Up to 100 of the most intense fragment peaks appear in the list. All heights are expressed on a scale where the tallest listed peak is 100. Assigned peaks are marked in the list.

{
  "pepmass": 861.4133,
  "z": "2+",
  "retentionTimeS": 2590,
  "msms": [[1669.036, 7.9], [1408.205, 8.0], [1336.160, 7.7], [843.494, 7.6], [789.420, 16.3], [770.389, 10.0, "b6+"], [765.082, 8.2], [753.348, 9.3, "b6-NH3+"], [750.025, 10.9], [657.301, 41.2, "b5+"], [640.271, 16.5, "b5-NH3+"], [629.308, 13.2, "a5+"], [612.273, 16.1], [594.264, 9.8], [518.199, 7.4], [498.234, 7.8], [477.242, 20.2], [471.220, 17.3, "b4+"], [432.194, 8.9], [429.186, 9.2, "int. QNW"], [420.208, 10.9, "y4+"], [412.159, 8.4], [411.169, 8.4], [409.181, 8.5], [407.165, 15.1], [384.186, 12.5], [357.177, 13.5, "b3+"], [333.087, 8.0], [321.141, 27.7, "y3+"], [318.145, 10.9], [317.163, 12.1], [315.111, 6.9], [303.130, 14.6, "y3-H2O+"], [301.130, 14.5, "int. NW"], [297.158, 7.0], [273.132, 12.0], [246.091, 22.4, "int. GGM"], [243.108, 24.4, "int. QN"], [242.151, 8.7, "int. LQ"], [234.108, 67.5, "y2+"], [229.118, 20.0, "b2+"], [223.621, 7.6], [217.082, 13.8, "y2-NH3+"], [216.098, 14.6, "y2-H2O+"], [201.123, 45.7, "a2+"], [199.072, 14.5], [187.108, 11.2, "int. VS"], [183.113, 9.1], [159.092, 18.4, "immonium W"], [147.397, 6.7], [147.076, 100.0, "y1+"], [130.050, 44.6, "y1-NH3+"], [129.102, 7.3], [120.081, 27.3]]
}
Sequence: DLQNWISSIGGMVSSQ (secure)
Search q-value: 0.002 | Order taken from the database: D1-L2, S7-M12

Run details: The protease used was trypsin. Instrument: Q Exactive HF, HCD.